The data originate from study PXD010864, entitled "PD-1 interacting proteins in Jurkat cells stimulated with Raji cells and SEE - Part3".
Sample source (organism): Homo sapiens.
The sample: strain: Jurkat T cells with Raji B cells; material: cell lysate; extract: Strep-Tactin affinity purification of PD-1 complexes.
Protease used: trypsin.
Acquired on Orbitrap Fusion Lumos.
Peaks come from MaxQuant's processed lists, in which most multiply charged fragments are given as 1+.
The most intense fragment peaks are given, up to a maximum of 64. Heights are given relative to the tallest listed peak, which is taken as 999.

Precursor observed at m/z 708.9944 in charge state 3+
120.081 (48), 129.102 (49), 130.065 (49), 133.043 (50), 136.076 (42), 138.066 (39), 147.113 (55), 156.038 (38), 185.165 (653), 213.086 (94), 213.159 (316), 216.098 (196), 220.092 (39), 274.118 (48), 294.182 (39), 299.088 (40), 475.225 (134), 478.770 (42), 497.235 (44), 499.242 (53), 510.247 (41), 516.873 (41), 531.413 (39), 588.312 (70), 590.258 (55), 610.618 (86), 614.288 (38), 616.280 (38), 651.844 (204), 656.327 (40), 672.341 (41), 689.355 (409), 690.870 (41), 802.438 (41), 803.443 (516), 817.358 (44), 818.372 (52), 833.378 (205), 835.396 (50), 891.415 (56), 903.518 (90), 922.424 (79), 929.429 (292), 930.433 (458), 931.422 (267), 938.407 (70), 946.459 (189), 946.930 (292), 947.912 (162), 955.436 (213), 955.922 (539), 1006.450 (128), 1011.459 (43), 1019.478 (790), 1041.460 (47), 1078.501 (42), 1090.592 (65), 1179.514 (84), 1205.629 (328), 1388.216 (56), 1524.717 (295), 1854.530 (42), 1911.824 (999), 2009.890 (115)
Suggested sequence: SQQQEPLLC[Carbamidomethyl]PSYQSYFK with a sodium ion in place of a proton (+21.982 Da) (unlocalised) - 90%
Measured neutral mass: 2123.961 Da
Fragment annotation:
147.11,y1
294.18,y2
672.34,y5
835.40,y6
922.42,y7
1019.48,y8
510.25,y8 2+
1179.51,y9
590.26,y9 2+
891.42,y14 2+
955.44,y15 2+
216.10,b2
833.38,b7
946.46,b8
129.10,y1-H2O
818.37,y6-NH3
946.93,y15-NH3 2+
929.43,b8-NH3
120.08,immonium F
133.04,immonium C(cam)
136.08,immonium Y